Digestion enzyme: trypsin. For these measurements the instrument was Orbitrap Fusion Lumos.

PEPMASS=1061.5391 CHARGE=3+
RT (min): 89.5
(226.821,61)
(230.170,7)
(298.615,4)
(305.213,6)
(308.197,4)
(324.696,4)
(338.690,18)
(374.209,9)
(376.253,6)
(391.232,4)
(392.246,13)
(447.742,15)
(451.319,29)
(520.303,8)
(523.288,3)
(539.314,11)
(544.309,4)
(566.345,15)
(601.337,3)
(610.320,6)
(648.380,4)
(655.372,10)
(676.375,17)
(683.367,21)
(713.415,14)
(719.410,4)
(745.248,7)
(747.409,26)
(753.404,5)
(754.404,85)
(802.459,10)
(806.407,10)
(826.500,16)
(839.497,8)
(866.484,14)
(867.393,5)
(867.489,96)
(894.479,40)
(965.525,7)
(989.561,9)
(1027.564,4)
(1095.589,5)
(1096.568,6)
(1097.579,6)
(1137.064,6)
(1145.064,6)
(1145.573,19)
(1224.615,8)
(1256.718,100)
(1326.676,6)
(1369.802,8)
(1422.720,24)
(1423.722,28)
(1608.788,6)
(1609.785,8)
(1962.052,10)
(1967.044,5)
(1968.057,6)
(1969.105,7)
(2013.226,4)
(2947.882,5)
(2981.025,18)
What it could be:
1. [TMTpro]-AYHAFPPLTNSAGEPTGAMYGVLNMLR (prob. 90%)
Mods: a TMTpro tag on the N-terminus | Formula: C137[13C]7H221N35[15N]2O40S2 | Theoretical neutral mass: 3181.6014 Da | Error: -1.8 ppm | Explained intensity: 31% | Bond coverage: 12 of 26 | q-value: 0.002 | Stretches of unproven order: P6-L8, T9-A12, G13-E14, P15-T16, G17-A18, G21-R27
Peaks accounted for: 894.48 (b5), 1423.72 (y13 iso1), 747.41 (b4), 1422.72 (y13), 338.69 (b3++), 676.38 (b3), 447.74 (b5++), 866.48 (a5), 539.31 (b2), 802.46 (y7), 374.21 (b4++), 1609.79 (y15 iso1), 1224.62 (y11), 965.53 (y8), 610.32 (int(PPLTNS)), 1145.06 (y22++), 1608.79 (y15), 305.21 (whole tag), 1097.58 (y9 iso1), 376.25 (b1), 1096.57 (y9), 648.38 (a3), 308.20 (int(PPL)), 523.29 (int(PPLTN)), 601.34 (b8++)
Apparently also in the isolation window: [TMTpro]-SQYAIPGLYLFDK[TMTpro], 2+, precursor 1062.11. Ions: 451.32 (y1), 520.30 (b2), 566.35 (y2), 683.37 (b3), 713.42 (y3), 754.40 (b4), 826.50 (y4), 867.49 (b5), 989.56 (y5), 1256.72 (y8), 1369.80 (y9)